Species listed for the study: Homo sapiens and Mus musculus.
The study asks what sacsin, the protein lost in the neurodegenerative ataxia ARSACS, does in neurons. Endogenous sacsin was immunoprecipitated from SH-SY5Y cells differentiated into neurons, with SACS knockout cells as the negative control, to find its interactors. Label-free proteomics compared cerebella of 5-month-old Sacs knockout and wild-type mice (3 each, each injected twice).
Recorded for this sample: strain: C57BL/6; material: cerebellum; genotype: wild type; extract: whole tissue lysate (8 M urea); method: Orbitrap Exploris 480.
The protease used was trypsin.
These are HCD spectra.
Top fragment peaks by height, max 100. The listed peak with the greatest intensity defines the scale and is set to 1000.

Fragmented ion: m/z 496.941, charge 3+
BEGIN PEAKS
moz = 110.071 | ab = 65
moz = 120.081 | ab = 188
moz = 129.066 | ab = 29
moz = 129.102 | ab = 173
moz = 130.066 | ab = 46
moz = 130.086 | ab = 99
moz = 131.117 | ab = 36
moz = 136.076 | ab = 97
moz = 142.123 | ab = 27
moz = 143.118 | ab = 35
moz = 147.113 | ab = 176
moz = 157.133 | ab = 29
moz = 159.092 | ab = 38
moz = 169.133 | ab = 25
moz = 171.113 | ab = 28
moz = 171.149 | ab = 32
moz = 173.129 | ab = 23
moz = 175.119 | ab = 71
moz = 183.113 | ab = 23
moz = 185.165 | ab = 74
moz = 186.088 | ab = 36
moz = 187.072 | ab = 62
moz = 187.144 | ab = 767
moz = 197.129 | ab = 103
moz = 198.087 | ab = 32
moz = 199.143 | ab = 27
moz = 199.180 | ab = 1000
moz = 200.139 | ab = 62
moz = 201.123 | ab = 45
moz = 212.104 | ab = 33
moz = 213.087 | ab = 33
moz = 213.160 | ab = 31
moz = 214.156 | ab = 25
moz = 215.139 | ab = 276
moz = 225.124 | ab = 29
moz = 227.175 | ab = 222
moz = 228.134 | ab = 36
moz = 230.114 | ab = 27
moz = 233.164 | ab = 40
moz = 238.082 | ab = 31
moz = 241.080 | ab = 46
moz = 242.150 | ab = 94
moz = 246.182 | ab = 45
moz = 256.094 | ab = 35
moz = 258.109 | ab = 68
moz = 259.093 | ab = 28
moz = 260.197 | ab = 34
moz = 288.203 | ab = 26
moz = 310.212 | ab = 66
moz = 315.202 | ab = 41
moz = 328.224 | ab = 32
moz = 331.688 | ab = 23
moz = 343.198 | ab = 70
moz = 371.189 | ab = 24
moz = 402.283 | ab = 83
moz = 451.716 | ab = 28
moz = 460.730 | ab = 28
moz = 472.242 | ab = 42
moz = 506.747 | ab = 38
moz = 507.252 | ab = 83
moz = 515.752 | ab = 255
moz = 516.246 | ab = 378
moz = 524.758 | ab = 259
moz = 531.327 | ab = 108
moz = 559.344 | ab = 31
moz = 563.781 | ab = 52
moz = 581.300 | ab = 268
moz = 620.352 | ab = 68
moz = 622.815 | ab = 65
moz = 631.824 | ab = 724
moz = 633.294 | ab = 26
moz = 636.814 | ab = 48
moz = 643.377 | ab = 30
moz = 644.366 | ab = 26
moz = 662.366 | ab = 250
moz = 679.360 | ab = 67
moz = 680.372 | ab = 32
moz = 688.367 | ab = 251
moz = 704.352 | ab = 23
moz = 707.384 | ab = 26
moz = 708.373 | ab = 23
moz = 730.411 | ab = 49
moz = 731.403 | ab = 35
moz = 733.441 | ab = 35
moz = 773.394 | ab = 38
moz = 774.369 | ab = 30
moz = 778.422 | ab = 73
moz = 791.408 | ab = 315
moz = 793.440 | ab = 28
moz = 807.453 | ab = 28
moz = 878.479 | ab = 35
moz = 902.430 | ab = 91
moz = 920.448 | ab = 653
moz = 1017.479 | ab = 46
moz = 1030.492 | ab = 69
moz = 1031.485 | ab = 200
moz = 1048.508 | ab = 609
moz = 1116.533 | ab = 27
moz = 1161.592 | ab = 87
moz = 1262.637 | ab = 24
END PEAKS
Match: IITLQEEMERVK (99%)
Modified residues: none; Explained intensity: 76%; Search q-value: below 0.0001; Measured neutral mass: 1487.801 Da; Stretches of unproven order: none
Fragment annotation: 129.102 [y1-H2O]; 130.086 [y1-NH3]; 147.113 [y1]; 187.144 [internal IT-CO]; 197.129 [internal IT-H2O]; 199.180 [a2]; 214.156 [internal LQ-CO]; 215.139 [internal IT]; 227.175 [b2]; 230.114 [internal QE-CO]; 241.080 [internal EE-H2O]; 242.150 [internal LQ]; 246.182 [y2]; 258.109 [internal QE]; 259.093 [internal EE]; 310.212 [b3-H2O]; 328.224 [b3]; 331.688 [y5^2]; 343.198 [internal TLQ]; 402.283 [y3]; 460.730 [y7^2]; 472.242 [internal TLQE]; 515.752 [y8-H2O^2]; 516.246 [y8-NH3^2]; 524.758 [y8^2]; 531.327 [y4]; 581.300 [y9^2]; 622.815 [y10-H2O^2]; 631.824 [y10^2]; 662.366 [y5]; 679.360 [y11-H2O^2]; 688.367 [y11^2]; 773.394 [y6-H2O]; 791.408 [y6]; 920.448 [y7]; 1030.492 [y8-H2O]; 1031.485 [y8-NH3]; 1048.508 [y8]; 1161.592 [y9]; 1262.637 [y10]